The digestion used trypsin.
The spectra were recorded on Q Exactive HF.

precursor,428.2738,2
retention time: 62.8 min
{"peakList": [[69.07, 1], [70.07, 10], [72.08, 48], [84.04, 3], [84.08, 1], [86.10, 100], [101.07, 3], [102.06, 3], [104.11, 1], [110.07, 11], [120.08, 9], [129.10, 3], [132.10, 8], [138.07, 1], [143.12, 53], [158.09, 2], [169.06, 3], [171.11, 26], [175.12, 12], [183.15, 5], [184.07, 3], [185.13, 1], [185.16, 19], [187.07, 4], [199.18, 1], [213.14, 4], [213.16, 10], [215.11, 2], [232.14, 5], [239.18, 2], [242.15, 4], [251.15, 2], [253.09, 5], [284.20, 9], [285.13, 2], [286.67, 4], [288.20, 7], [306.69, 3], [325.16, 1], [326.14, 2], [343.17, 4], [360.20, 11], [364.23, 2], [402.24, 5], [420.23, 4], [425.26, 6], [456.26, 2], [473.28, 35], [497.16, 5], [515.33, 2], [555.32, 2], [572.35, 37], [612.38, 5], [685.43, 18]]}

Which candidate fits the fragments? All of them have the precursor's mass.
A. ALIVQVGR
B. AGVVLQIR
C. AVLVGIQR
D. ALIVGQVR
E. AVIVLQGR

(E)
Matched b and y fragment ions: 3 for A, 2 for B, 6 for C, 3 for D and 8 for E.

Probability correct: 0.99
Explained peaks:
ion	m/z
immonium V	72.08
immonium Q-NH3	84.04
immonium L/I	86.10
immonium Q	101.07
a2	143.12
y1-NH3	158.09
b2	171.11
y1	175.12
internal VI-CO	185.16
internal VI	213.16
y2-NH3	215.11
y2	232.14
internal LQ	242.15
b3	284.20
y3-NH3	343.17
y3	360.20
y4-NH3	456.26
y4	473.28
y5	572.35
y6	685.43